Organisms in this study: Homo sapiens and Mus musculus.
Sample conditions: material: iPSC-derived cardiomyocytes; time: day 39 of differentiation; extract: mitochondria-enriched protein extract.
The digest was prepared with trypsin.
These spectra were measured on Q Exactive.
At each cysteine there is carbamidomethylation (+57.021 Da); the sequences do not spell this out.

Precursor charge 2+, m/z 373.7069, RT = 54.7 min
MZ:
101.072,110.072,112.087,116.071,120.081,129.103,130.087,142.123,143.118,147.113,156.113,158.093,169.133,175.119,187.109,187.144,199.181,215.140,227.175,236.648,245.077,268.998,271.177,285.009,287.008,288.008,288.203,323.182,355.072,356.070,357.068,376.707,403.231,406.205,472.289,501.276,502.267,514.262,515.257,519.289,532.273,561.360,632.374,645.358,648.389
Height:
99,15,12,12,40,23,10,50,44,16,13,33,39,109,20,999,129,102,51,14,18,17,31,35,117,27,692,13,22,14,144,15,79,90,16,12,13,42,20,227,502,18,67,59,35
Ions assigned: 129.10: y1-H2O | 130.09: y1-NH3 | 147.11: y1 | 187.14: a2 | 215.14: b2 | 323.18: y6²⁺ | 514.26: y5-H2O | 532.27: y5 | 645.36: y6
Candidate: TLSNSPK
Confidence: 90%
Formula: C31H55N9O12
Theoretical neutral mass: 745.3970 Da
Matched intensity: 43%
Bond coverage: 3 of 6
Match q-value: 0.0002
Taxon: Mus musculus
Precursor neutral mass: 745.399 Da